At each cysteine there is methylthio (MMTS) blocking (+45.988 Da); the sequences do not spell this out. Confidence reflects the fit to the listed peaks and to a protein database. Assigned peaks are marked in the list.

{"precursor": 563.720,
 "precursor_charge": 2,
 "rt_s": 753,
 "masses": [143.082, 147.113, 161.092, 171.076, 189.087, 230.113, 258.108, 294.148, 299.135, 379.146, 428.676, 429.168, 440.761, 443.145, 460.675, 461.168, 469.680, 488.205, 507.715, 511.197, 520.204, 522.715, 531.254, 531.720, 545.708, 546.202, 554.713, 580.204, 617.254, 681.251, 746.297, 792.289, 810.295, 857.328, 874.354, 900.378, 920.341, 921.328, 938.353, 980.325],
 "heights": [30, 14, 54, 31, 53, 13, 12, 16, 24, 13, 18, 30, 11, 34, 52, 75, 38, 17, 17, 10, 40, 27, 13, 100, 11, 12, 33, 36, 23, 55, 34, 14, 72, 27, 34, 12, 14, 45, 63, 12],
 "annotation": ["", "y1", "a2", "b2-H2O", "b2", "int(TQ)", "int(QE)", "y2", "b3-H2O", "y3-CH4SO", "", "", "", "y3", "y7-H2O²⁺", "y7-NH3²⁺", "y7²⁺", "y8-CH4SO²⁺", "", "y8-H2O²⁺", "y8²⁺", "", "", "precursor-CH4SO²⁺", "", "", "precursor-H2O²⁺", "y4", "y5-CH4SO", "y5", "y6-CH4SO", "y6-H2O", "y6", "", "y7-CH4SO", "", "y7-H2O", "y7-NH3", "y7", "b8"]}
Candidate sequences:
- STQETHCM[+15.9949]K (0.99)
Theoretical neutral mass: 1125.4253 Da | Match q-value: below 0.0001 | Protein: E3 ubiquitin-protein ligase TRIM21 (Trim21, Q62191) | Precursor neutral mass: 1125.425 Da

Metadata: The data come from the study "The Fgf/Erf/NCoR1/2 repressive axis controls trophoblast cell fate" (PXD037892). organism=Mus musculus. Conditions of this sample: strain: TSGFP trophoblast stem cell line; material: trophoblast stem cells; genotype: Tbl1x-3xFlag overexpression; treatment: PD0325901; dose: 3 µM; extract: anti-FLAG co-immunoprecipitation of nuclear extract, on-bead digest; method: Orbitrap Fusion Lumos. For digestion, trypsin was used. Fragmented by HCD.